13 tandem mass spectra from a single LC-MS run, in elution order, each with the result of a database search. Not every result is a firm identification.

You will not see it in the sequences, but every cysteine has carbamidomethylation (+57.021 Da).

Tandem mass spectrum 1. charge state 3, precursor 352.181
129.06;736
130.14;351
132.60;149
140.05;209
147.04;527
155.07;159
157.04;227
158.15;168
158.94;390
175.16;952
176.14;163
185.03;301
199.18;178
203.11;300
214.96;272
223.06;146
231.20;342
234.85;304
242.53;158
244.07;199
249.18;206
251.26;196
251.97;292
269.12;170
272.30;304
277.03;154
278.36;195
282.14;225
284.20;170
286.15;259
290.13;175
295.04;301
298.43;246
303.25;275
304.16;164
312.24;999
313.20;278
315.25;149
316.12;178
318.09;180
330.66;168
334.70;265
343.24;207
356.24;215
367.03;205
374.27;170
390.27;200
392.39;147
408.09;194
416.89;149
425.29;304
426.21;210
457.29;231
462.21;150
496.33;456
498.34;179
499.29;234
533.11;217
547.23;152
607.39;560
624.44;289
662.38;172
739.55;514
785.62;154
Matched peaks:
175.16 → y1
312.24 → y2
425.29 → y3
496.33 → y4
624.44 → y5
739.55 → y6
Candidates, best first:
1) LSDDQALHR (almost certain)

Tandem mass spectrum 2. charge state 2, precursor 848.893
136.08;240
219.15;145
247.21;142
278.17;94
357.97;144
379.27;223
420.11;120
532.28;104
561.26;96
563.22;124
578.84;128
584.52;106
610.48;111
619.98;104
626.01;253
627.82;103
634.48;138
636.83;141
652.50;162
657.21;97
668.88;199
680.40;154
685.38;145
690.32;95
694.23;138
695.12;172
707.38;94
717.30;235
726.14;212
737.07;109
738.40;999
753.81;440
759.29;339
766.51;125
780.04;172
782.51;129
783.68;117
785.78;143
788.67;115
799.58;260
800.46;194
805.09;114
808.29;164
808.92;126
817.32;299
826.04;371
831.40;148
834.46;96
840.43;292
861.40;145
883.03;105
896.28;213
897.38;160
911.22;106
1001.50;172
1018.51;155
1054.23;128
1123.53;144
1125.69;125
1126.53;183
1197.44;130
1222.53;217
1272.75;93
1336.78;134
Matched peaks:
278.17 → y2
379.27 → y3
680.40 → y6
817.32 → y7
1018.51 → y9
1222.53 → y11
668.88 → y12++
726.14 → y13++
799.58 → y14++
247.21 → b2
532.28 → b5
1001.50 → y9-NH3
219.15 → a2
Candidates, best first:
1) VFNNGM(ox)SNHSTITMK (almost certain)

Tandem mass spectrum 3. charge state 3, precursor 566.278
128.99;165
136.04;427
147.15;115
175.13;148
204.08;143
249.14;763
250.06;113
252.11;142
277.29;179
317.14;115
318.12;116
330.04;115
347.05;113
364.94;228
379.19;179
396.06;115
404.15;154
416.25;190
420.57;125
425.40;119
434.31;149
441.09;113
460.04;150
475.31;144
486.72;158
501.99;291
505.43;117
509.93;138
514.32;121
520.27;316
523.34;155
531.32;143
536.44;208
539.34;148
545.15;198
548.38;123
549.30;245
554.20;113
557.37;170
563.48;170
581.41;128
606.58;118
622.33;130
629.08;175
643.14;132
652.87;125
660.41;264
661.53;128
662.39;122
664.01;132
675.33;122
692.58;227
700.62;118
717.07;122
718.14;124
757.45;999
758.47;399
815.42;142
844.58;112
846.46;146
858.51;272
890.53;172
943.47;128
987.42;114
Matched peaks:
147.15 → y1
204.08 → y2
317.14 → y3
404.15 → y4
475.31 → y5
660.41 → y7
757.45 → y8
379.19 → y8++
858.51 → y9
277.29 → b2
675.33 → b6-NH3
249.14 → a2
136.04 → imm Y
661.53 → y7 isotope
758.47 → y8 isotope
Candidates, best first:
1) LYETGQM(ox)TPGQASLGK (almost certain)

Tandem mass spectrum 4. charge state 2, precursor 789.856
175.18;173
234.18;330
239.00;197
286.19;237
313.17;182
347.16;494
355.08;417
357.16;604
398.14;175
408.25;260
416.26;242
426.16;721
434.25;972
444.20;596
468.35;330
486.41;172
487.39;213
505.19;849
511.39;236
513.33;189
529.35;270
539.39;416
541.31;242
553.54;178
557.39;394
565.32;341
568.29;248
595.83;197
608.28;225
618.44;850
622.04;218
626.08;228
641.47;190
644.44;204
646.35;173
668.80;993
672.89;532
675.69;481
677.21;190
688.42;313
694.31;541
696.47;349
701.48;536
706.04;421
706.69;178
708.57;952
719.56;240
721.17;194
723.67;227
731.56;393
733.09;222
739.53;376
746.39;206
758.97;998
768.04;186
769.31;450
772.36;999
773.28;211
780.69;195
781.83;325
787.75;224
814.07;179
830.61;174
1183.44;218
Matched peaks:
468.35 → y4
565.32 → y5
696.47 → y6
239.00 → b2
780.69 → prec-H2O++
Candidates, best first:
1) HTMEGPDDMPAHIK (more likely than not)

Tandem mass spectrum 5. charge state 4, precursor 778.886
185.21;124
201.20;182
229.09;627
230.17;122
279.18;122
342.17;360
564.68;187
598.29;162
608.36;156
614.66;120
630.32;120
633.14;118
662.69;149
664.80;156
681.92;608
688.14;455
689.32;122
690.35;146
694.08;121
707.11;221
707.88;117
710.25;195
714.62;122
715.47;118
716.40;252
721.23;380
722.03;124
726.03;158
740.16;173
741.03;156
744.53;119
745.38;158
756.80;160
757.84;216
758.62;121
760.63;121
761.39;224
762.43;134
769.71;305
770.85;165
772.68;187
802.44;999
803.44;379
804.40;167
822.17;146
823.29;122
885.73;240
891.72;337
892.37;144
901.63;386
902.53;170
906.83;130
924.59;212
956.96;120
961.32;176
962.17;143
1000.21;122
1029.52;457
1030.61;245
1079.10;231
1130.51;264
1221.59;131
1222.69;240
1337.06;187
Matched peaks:
688.14 → y6
745.38 → y7
802.44 → y8
901.63 → y9
1029.52 → y10
1130.51 → y11
740.16 → y14++
961.32 → y18++
1079.10 → y20++
1337.06 → y25++
891.72 → y25+++
229.09 → b2
342.17 → b3
710.25 → b7-H2O
744.53 → b14-H2O++
201.20 → a2
1221.59 → y23++ or a12
689.32 → y6 isotope
803.44 → y8 isotope
902.53 → y9 isotope
1030.61 → y10 isotope
Candidates, best first:
1) VELVTEGEVVHGQQEQGYTQVGGAENAKR (almost certain)

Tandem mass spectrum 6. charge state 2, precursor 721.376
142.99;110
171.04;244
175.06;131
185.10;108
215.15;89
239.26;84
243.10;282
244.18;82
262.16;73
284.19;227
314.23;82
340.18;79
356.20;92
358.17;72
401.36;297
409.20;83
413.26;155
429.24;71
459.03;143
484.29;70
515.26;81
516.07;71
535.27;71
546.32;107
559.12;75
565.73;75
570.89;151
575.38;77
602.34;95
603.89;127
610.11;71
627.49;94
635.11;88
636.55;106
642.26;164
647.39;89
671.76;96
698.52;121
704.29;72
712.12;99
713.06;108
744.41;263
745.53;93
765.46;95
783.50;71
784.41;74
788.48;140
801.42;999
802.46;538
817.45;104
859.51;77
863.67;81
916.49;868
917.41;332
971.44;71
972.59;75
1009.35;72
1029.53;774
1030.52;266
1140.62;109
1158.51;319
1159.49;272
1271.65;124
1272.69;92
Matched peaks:
175.06 → y1
262.16 → y2
409.20 → y3
546.32 → y4
647.39 → y5
744.41 → y6
801.42 → y7
401.36 → y7++
916.49 → y8
459.03 → y8++
1029.53 → y9
515.26 → y9++
1158.51 → y10
1271.65 → y11
636.55 → y11++
171.04 → b2
284.19 → b3
413.26 → b4
698.52 → b7
783.50 → y7-H2O
784.41 → y7-NH3
627.49 → y11-H2O++
142.99 → a2
745.53 → y6 isotope
802.46 → y7 isotope
917.41 → y8 isotope
1030.52 → y9 isotope
1159.49 → y10 isotope
1272.69 → y11 isotope
Candidates, best first:
1) VALEIDGPTHFSR (almost certain)

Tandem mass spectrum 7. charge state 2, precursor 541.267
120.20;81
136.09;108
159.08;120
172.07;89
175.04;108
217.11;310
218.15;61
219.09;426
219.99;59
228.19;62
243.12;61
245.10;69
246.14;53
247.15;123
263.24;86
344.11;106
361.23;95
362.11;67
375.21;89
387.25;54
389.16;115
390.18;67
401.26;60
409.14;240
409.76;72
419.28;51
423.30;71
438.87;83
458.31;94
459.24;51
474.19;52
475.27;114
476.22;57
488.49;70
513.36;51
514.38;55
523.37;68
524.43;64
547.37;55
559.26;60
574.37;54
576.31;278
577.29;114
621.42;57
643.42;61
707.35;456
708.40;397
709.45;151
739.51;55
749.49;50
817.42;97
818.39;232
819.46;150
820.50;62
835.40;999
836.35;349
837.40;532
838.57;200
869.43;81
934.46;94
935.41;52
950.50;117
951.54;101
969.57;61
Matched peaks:
175.04 → y1
361.23 → y2
475.27 → y3
576.31 → y4
707.35 → y5
835.40 → y6
934.46 → y7
247.15 → b2
375.21 → b3
344.11 → y2-NH3
458.31 → y3-NH3
559.26 → y4-NH3
817.42 → y6-H2O
818.39 → y6-NH3
219.09 → a2
159.08 → imm W
577.29 → y4 isotope
819.46 → y6-NH3 isotope
836.35 → y6 isotope
935.41 → y7 isotope
Candidates, best first:
1) FVQMTNWR (almost certain)

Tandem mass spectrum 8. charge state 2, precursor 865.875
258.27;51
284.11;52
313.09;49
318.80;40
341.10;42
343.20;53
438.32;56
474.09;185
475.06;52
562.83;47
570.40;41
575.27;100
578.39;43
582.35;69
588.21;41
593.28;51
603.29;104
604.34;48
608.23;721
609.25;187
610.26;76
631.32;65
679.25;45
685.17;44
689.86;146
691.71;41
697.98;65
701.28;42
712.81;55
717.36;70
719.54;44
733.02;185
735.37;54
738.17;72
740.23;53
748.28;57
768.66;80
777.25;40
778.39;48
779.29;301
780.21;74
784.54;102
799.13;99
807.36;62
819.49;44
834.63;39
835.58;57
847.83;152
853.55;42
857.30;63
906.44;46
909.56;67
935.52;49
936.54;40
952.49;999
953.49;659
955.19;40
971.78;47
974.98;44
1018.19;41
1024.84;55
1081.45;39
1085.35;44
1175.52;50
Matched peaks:
779.29 → y13++
608.23 → b5
778.39 → b7
935.52 → y7-H2O
679.25 → a6
609.25 → b5 isotope
Candidates, best first:
1) (ac)-MADTM(ox)VAHM(ox)DRHNK (highly likely)

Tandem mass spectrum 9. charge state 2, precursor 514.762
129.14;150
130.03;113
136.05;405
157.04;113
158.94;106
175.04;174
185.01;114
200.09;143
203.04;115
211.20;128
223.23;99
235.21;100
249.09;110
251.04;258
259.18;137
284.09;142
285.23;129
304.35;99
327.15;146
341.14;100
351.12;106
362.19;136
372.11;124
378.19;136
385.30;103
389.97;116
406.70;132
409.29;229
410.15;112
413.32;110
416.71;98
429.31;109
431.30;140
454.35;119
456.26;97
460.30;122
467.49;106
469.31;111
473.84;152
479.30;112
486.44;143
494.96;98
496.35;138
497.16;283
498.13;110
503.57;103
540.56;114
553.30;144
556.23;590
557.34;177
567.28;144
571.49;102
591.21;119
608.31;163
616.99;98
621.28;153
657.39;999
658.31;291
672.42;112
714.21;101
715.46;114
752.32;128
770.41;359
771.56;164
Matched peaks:
175.04 → y1
409.29 → y3
556.23 → y4
657.39 → y5
770.41 → y6
259.18 → b3
372.11 → b4
456.26 → b5-NH3
557.34 → y4 isotope
658.31 → y5 isotope
771.56 → y6 isotope
Candidates, best first:
1) SGNLTFSFR (almost certain)

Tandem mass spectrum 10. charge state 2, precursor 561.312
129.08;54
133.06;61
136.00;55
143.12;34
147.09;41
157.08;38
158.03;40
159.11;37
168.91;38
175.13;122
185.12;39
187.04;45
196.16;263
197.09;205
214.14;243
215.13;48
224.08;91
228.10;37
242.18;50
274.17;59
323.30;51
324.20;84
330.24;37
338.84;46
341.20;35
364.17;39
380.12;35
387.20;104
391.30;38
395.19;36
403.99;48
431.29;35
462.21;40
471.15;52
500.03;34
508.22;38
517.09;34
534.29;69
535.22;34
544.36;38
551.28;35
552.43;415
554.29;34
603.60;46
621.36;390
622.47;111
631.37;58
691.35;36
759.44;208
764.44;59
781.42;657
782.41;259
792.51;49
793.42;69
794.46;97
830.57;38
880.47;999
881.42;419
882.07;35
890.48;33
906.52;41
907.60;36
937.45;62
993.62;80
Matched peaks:
175.13 → y1
274.17 → y2
387.20 → y3
534.29 → y4
621.36 → y5
781.42 → y6
880.47 → y7
993.62 → y8
242.18 → b2
341.20 → b3
157.08 → y1-H2O
764.44 → y6-NH3
224.08 → b2-H2O
323.30 → b3-H2O
324.20 → b3-NH3
214.14 → a2
552.43 → prec-H2O++
622.47 → y5 isotope
782.41 → y6 isotope
881.42 → y7 isotope
Candidates, best first:
1) QIVCSFLVR (almost certain)

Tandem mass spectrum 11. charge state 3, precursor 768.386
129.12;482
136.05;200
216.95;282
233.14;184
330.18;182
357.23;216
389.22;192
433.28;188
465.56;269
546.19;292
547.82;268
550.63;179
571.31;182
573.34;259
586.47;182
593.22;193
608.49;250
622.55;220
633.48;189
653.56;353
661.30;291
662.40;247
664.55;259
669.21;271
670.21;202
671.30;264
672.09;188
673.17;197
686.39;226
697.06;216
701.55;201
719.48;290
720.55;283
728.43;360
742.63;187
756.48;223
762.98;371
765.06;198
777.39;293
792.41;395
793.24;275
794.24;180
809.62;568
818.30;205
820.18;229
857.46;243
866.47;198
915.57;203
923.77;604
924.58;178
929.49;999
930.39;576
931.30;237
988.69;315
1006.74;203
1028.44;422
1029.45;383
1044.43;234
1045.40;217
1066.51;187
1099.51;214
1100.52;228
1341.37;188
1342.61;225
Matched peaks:
433.28 → y4
546.19 → y5
661.30 → y6
792.41 → y7
929.49 → y8
1028.44 → y9
1099.51 → y10
550.63 → y10++
671.30 → y12++
809.62 → y14++
923.77 → y16++
1044.43 → y18++
216.95 → b2
330.18 → b3
573.34 → b5
686.39 → b6
756.48 → b13++
653.56 → b17+++
136.05 → imm Y
930.39 → y8 isotope
Candidates, best first:
1) SELKDLYINQAVHMDISGNR (almost certain)

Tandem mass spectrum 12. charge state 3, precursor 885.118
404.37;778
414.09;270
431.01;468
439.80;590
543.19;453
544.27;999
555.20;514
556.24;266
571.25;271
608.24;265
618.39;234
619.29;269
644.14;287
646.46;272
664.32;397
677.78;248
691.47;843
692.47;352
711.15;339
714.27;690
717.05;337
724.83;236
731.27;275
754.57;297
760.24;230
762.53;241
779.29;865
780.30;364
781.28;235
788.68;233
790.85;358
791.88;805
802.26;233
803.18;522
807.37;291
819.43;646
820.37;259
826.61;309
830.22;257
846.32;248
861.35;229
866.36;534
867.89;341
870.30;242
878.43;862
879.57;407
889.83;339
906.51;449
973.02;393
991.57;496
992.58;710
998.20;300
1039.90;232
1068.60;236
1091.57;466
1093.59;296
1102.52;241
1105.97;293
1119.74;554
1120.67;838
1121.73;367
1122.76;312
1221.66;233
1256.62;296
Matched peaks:
807.37 → y8
878.43 → y9
992.58 → y10
717.05 → y14++
802.26 → y16++
1105.97 → y21++
1221.66 → b12
711.15 → b14++
618.39 → y6-H2O
619.29 → y6-NH3
861.35 → b8-H2O or y9-NH3
879.57 → y9 isotope
Candidates, best first:
1) VDNGGYWSATVAAQKINAGNGIVGYK (highly likely)

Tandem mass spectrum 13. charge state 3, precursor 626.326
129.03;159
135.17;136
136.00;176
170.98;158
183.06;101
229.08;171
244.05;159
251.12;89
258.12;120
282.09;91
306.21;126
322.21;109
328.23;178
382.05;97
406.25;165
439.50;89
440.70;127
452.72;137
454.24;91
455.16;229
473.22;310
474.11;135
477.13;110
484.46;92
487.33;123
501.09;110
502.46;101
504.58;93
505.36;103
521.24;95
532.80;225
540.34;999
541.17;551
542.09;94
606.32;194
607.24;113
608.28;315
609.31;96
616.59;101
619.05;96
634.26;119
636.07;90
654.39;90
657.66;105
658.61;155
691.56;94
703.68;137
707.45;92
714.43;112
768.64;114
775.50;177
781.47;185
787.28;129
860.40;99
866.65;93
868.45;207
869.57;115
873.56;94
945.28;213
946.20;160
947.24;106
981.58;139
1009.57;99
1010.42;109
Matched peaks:
406.25 → y4
606.32 → y6
868.45 → y8
981.58 → y9
775.50 → y14++
229.08 → b2
328.23 → b3
1009.57 → b9
540.34 → b5-H2O
505.36 → y5 or b9++
136.00 → imm Y
869.57 → y8 isotope
Candidates, best first:
1) NNVTEPIQLYVTVGSDK (almost certain)

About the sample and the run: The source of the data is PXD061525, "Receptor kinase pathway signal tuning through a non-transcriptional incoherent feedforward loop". Species sampled: Arabidopsis thaliana. The study asks how CLE45 peptide signalling through the receptor kinase BAM3 regulates its downstream effector MAKR5 in Arabidopsis vascular development. MAKR5-GFP was immunoprecipitated from wild-type or bam3-2 backgrounds after mock or CLE45 treatment in three experiments (roots, seedlings, VISUAL-assay cotyledons). Interactors and MAKR5 phosphorylation were analysed by LC-MS/MS. The sample: treatment: CLE45 peptide; material: roots; dose: 20 nM; time: 3 h treatment; extract: anti-GFP immunoprecipitate, gel lane 15-250 kDa. Cleavage enzyme: trypsin. Mass spectrometer: Orbitrap Fusion. The fragment scans are low resolution (about ±0.5 m/z).